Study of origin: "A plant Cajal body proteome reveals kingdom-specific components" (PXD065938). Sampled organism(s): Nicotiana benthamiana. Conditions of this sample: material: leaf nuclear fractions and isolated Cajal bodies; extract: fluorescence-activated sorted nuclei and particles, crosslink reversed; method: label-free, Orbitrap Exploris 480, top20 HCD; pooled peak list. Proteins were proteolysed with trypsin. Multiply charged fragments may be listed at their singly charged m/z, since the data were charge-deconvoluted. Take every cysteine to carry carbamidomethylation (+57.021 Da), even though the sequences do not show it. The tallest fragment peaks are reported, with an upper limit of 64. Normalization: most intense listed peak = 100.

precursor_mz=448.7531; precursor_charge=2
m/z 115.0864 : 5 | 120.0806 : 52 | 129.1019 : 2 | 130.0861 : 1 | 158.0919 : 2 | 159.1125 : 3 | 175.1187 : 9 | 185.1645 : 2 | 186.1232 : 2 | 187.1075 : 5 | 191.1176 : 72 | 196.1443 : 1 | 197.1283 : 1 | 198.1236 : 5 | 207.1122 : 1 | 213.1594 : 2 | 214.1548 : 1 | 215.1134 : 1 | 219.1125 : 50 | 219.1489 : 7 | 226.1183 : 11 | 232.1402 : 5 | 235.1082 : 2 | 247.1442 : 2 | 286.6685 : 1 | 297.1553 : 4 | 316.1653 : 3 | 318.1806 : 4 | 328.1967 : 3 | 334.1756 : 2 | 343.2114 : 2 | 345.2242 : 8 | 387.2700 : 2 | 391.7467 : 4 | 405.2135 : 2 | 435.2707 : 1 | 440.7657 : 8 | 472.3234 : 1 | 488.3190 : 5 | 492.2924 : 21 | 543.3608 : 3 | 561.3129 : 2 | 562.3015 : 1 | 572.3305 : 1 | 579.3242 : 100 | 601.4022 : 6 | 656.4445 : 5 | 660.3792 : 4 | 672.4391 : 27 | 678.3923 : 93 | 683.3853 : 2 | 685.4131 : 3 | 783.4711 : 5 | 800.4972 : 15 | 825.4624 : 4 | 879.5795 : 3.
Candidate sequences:
1. AFVSFLGR (0.99)
Monoisotopic mass: 895.4916 Da; Precursor error: +0.1 ppm; Bond coverage: 7 of 7; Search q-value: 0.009; Measured neutral mass: 895.492 Da
Fragment ions: imm. F at 120.0806; y1-NH3 at 158.0919; int VS-CO at 159.1125; y1 at 175.1187; int VS at 187.1075; a2 at 191.1176; int SF-CO at 207.1122; y2-NH3 at 215.1134; b2 at 219.1125; int FV-CO at 219.1489; y2 at 232.1402; int SF at 235.1082; int FV at 247.1442; int FVS-H2O at 316.1653; b3 at 318.1806; y3-NH3 at 328.1967; int FVS at 334.1756; y3 at 345.2242; b4 at 405.2135; y4 at 492.2924; y5-H2O at 561.3129; y5-NH3 at 562.3015; y5 at 579.3242; y6-H2O at 660.3792; y6 at 678.3923; y7 at 825.4624